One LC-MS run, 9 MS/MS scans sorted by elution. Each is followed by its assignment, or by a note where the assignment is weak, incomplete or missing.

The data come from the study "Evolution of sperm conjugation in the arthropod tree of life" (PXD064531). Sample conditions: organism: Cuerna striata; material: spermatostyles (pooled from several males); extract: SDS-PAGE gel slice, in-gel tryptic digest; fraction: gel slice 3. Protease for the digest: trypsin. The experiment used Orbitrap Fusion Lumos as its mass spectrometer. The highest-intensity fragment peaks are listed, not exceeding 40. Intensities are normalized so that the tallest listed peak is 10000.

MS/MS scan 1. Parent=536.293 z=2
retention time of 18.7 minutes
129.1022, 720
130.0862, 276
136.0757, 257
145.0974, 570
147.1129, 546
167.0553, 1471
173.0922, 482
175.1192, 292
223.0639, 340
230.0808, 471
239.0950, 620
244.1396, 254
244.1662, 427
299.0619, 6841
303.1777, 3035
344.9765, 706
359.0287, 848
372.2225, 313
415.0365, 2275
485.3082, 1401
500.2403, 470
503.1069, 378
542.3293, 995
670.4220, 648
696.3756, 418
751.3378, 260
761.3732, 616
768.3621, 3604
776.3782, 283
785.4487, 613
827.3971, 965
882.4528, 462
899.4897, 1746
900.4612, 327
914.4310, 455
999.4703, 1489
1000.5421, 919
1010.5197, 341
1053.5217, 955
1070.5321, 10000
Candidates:
#1 ATNDK[+57.0215]PLQK - favoured
Peaks accounted for: 129.1022 y1-H2O; 130.0862 y1-NH3; 145.0974 a2; 147.1129 y1; 173.0922 b2; 485.3082 y4; 670.4220 y5; 785.4487 y6; 899.4897 y7; 1000.5421 y8

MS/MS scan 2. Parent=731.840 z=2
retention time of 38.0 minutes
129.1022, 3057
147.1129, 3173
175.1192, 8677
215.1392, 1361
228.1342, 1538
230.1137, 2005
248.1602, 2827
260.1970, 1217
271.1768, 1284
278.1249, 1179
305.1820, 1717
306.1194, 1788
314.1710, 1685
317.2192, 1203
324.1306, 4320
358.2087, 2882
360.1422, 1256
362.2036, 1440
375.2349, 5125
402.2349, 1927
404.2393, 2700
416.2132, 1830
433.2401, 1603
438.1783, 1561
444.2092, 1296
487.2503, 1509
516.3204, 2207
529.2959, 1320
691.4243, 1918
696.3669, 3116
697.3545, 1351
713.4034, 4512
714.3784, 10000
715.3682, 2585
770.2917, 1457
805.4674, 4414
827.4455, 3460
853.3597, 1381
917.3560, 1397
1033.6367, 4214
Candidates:
#1 EH[+57.0215]NM[+15.9949]NAFLANTK - uncertain
#2 [+57.0215]-EHNM[+15.9949]NAFLANTK - outside chance
Peaks accounted for for the leading candidate: 129.1022 y1-H2O; 147.1129 y1; 248.1602 y2; 306.1194 b2-H2O; 324.1306 b2; 362.2036 y3; 416.2132 y4-NH3; 433.2401 y4; 438.1783 b3; 529.2959 y5-NH3; 770.2917 b6; 853.3597 b7-CH4SO; 917.3560 b7

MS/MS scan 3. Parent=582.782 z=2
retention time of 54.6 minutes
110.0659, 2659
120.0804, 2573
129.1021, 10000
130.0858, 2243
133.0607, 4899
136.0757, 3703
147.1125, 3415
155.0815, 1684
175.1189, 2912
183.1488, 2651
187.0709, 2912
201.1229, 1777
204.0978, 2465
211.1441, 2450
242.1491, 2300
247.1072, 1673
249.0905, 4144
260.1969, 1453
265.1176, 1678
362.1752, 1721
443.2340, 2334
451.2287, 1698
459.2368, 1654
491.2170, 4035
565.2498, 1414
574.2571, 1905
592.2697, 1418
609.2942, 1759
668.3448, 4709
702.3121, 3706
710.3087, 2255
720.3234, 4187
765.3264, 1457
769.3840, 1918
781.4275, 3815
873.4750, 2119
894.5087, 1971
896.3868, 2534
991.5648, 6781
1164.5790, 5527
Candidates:
#1 TM[+15.9949]IETQIQAN - secure
Molecular formula: C47H81N13O19S; From protein: Major facilitator superfamily (MFS) profile domain-containing protein (g.13609, A0A1B6ETL8); Location: 265-274; Stretches of unproven order: T1-M2, I7-Q8
Peaks accounted for: 133.0607 y1; 187.0709 y2-NH3; 204.0978 y2; 249.0905 b2; 362.1752 b3; 491.2170 b4; 574.2571 b5-H2O; 592.2697 b5; 702.3121 b6-H2O; 720.3234 b6

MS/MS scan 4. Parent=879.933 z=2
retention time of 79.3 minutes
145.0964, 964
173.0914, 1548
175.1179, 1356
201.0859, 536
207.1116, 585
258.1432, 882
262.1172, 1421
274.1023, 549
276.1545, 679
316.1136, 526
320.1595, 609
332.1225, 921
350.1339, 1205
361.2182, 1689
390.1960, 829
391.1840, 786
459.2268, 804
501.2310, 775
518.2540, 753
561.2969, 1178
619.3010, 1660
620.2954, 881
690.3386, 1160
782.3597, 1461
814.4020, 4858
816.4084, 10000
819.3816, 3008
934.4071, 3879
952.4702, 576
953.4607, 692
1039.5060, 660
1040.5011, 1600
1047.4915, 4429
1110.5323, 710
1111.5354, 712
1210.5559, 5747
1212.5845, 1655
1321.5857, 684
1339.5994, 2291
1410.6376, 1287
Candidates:
#1 TAFNLTASGIYTQN[+0.9840]EK - outside chance
#2 TAFN[+0.9840]LTASGIYTQNEK - outside chance
Peaks accounted for for the leading candidate: 145.0964 a2; 173.0914 b2; 258.1432 y2-H2O; 276.1545 y2; 320.1595 b3; 391.1840 y3; 501.2310 y4-H2O; 620.2954 y5; 953.4607 y8; 1040.5011 y9; 1111.5354 y10; 1212.5845 y11

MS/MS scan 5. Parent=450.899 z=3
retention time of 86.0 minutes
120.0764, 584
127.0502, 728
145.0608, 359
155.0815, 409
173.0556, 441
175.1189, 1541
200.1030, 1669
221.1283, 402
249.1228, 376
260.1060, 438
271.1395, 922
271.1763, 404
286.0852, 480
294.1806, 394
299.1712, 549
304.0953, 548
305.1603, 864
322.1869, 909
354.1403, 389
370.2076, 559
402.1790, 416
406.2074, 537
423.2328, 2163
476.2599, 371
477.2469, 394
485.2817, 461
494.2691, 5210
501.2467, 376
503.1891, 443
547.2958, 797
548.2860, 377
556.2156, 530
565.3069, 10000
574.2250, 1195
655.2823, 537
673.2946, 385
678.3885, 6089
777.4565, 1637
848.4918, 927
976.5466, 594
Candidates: unknown

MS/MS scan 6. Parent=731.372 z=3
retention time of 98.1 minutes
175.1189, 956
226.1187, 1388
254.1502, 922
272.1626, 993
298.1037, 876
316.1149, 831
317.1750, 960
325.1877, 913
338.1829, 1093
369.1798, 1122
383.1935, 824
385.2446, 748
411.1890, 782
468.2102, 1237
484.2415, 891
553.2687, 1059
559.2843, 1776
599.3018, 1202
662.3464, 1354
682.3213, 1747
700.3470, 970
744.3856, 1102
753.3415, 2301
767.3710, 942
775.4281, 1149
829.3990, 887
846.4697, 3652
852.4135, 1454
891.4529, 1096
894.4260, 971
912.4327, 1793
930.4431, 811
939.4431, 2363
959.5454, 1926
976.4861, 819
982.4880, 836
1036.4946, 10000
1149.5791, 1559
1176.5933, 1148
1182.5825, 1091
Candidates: none found

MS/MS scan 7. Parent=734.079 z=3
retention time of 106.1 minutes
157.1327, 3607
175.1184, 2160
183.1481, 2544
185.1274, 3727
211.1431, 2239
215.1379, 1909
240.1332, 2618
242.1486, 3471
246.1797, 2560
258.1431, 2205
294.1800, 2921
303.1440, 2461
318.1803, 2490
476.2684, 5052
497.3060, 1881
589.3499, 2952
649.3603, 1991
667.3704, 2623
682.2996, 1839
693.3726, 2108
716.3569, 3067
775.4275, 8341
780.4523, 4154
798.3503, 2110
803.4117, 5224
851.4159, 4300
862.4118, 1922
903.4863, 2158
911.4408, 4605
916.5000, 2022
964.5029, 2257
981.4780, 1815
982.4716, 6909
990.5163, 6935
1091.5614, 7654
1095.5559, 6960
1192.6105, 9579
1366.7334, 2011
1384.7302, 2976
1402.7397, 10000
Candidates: unidentified

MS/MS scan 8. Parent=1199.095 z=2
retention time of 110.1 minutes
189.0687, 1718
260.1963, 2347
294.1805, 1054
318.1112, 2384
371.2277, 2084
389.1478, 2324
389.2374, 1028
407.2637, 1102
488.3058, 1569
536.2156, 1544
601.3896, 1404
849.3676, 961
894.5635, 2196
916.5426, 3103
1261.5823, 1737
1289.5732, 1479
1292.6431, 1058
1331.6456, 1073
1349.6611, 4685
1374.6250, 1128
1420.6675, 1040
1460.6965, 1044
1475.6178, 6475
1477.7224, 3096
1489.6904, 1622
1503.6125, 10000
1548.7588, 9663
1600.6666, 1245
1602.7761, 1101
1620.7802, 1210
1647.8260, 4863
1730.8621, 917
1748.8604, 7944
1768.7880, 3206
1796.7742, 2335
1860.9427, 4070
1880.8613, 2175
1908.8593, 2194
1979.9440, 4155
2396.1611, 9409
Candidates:
#1 GMEAFLTVAQGSC[+57.0215]EPPVLVELK with a sodium ion in place of a proton (+21.982 Da); the site is not settled - probable
From protein: Cytosol aminopeptidase (g.14109, A0A1B6FE83); Location: 255-276
Peaks accounted for: 189.0687 b2; 260.1963 y2; 294.1805 internal PPV; 318.1112 b3; 371.2277 y3-H2O; 389.1478 b4; 389.2374 y3; 407.2637 internal PPVL; 488.3058 y4; 536.2156 b5; 601.3896 y5; 894.5635 y8; 1292.6431 y11; 1331.6456 y12-H2O; 1349.6611 y12; 1460.6965 y13-NH3; 1475.6178 a14; 1477.7224 y13; 1503.6125 b14; 1548.7588 y14; 1600.6666 b15; 1647.8260 y15; 1730.8621 y16-H2O; 1748.8604 y16; 1768.7880 a17; 1796.7742 b17

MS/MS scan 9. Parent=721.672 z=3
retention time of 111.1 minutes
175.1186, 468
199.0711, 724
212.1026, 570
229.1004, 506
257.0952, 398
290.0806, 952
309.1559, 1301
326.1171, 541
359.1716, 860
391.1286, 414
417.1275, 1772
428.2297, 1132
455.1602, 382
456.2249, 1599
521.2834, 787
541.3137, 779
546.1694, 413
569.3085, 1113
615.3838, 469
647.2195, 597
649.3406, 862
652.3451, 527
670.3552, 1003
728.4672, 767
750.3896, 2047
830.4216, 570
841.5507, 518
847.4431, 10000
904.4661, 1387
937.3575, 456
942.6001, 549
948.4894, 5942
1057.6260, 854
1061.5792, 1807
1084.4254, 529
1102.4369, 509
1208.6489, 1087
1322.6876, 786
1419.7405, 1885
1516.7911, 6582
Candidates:
#1 C[+39.9949]LC[+57.0215]ETPPNFITPTQFAQR - favoured
Peaks accounted for: 175.1186 y1; 212.1026 internal PN; 229.1004 a2; 257.0952 b2; 290.0806 internal C[+57.0215]E; 309.1559 internal PPN; 359.1716 internal PNF; 391.1286 internal C[+57.0215]ET; 417.1275 b3; 456.2249 internal PPNF; 521.2834 y4; 546.1694 b4; 569.3085 internal PPNFI; 647.2195 b5; 649.3406 y5; 670.3552 internal PPNFIT; 750.3896 y6; 830.4216 y7-NH3; 847.4431 y7; 937.3575 b8-H2O; 948.4894 y8; 1061.5792 y9; 1084.4254 b9-H2O; 1102.4369 b9; 1208.6489 y10; 1322.6876 y11; 1419.7405 y12; 1516.7911 y13